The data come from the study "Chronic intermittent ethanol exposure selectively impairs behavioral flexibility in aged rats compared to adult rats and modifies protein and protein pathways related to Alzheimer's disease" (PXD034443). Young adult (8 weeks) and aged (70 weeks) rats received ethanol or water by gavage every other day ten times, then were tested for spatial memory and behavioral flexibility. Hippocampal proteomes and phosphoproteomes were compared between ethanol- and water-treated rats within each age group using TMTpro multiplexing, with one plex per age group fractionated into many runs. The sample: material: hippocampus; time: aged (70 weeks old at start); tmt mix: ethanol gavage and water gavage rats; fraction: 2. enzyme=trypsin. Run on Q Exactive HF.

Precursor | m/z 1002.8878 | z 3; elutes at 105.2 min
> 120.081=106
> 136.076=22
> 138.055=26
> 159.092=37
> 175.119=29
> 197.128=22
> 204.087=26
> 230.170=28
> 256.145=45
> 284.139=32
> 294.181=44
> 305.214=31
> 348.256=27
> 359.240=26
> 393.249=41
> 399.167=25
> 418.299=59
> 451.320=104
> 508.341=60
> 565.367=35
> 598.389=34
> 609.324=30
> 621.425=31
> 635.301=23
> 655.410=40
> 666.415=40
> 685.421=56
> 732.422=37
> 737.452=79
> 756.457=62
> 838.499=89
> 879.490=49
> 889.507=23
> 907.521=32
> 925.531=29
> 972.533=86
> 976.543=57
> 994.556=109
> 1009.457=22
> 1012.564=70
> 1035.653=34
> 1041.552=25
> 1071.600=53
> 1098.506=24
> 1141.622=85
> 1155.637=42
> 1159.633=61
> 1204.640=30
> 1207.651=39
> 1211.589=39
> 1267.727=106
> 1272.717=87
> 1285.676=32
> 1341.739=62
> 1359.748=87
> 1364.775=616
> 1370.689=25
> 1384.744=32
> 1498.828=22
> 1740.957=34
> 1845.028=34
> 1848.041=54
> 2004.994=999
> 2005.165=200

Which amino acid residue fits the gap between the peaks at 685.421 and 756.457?
The interval measures 71.036 and matches alanine (A), residue mass 71.037.

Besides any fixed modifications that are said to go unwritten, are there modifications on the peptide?
Yes. What should be reported: a TMTpro tag on the N-terminus and a TMTpro tag on K22.

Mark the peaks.
451.320: y(1) +K[TMTpro], 598.389: y(2) +F, 685.421: y(3) +S, 756.457: y(4) +A, 972.533: y(6) +TD, 1071.600: y(7) +V, 1267.727: y(9) +PV, 1364.775: y(10) +P, 418.299: b(1) +[TMTpro]-L, 565.367: b(2) +F, 666.415: b(3) +T, 737.452: b(4) +A, 838.499: b(5) +T, 925.531: b(6) +S, 1012.564: b(7) +S, 1159.633: b(8) +F, 1272.717: b(9) +L, 1359.748: b(10) +S, 907.521: b(6)-H2O, 994.556: b(7)-H2O, 1141.622: b(8)-H2O, 1341.739: b(10)-H2O, 197.128: int(PV), 256.145: int(PW-CO), 284.139: int(PW), 294.181: int(PPV), 393.249: int(PPVV), 609.324: int(PPVVTD), 120.081: immonium F, 159.092: immonium W, 305.214: whole tag

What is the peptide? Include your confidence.
[TMTpro]-LFTATSSFLSPWPPVVTDASFK[TMTpro] (99%)

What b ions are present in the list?
b1, b2, b3, b4, b5, b6, b7, b8, b9 and b10.

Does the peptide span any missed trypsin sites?
There are none.